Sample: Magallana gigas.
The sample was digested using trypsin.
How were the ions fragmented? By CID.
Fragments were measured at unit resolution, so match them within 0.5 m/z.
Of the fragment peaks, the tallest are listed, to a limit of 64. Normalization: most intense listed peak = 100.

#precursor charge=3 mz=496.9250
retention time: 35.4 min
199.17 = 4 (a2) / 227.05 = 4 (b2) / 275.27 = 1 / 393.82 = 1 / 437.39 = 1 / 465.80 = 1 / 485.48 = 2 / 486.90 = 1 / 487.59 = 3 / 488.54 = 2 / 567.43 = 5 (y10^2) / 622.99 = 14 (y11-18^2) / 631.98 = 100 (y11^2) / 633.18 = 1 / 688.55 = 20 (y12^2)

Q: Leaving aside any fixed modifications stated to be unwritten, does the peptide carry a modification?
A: No, none.

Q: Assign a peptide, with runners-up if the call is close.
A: ILEEMSGPEVEKK 0.99

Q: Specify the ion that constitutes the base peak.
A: You are looking at y11^2 at m/z 631.98, which corresponds to the last 11 residues (EEMSGPEVEKK), charge 2+.